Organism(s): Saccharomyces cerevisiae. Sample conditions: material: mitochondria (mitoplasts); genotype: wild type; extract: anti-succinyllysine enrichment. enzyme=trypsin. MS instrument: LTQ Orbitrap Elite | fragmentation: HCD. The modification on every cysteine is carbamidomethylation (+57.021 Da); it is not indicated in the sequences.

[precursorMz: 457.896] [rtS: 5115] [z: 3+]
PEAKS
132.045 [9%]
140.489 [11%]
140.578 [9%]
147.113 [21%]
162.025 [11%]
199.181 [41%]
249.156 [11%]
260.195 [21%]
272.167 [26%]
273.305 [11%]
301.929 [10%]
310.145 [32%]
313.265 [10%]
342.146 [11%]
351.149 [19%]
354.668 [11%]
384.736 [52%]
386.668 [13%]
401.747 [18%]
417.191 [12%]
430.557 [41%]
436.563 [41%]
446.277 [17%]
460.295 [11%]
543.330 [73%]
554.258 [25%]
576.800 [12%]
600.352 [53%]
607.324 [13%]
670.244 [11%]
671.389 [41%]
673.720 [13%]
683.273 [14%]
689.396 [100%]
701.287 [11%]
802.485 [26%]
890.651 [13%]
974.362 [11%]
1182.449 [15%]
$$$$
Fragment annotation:
  147.113 y1
  260.195 y2
  272.167 y4++
  342.146 b6-H2O++
  351.149 b6++
  386.668 b7++
  436.563 parent-CH4SO+++
  446.277 y3
  543.330 y4
  554.258 b5
  600.352 y5
  671.389 y6
  683.273 b6-H2O
  701.287 b6
Assignment: TDHISM[Oxidation]AGPWLK
Posterior probability: 0.99
Runners-up: none
Formula: C61H94N16O18S
Theoretical neutral mass: 1370.6653 Da
Explained intensity: 43%
Cleavage: one end was not made by the enzyme
Order not fixed by the main ion series: T1-S5